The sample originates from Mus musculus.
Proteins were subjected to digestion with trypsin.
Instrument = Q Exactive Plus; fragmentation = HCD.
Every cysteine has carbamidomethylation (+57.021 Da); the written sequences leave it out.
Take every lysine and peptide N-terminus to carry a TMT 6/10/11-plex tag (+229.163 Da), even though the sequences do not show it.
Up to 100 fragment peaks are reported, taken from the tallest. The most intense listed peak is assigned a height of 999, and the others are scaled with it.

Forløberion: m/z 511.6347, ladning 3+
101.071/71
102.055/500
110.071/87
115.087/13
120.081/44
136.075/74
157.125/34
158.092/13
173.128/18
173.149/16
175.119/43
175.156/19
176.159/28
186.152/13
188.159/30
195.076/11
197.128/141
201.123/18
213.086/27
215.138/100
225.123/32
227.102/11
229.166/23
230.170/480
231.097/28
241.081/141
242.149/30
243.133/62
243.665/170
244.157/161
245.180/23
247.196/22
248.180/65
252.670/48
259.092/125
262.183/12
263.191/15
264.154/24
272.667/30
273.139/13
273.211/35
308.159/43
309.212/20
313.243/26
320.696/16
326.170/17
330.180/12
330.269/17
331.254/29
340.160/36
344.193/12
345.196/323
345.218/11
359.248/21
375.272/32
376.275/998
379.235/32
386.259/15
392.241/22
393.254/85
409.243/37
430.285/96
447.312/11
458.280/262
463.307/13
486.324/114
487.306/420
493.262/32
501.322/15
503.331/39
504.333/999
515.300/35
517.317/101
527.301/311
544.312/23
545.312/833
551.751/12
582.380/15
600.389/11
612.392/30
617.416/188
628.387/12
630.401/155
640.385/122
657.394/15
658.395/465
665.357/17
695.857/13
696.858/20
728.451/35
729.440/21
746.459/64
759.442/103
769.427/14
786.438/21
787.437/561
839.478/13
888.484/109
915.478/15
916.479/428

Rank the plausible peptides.
DLSLEEIQK (very strong)

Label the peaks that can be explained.
101.071 [imm Q] | 102.055 [imm E] | 173.128 [int. LS-CO] | 201.123 [int. LS] | 215.138 [int. LE-CO] | 225.123 [int. LE-H2O] | 230.170 [intact tag] | 231.097 [int. EE-CO] | 241.081 [int. EE-H2O] | 242.149 [int. IQ] | 243.133 [int. LE] | 244.157 [y2-NH3++] | 252.670 [y2++] | 259.092 [int. EE] | 309.212 [y3++] | 345.196 [b1+] | 359.248 [y1-NH3+] | 376.275 [y1+] | 430.285 [a2+] | 458.280 [b2+] | 486.324 [y2-H2O+] | 487.306 [y2-NH3+] | 504.333 [y2+] | 517.317 [a3+] | 527.301 [b3-H2O+] | 545.312 [b3+] | 600.389 [y3-NH3+] | 617.416 [y3+] | 630.401 [a4+] | 640.385 [b4-H2O+] | 658.395 [b4+] | 728.451 [y4-H2O+] | 746.459 [y4+] | 759.442 [a5+] | 769.427 [b5-H2O+] | 787.437 [b5+] | 888.484 [a6+] | 916.479 [b6+]

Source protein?
Stathmin (Stmn1, P54227), residues 44 to 52; number of other genes with the same peptide: 1.

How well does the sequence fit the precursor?
The deviation from the calculated m/z of 511.6360 is -2.6 ppm.

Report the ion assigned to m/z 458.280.
m/z 458.280 is due to b2+, that is, the first 2 residues (DL), charge 1+.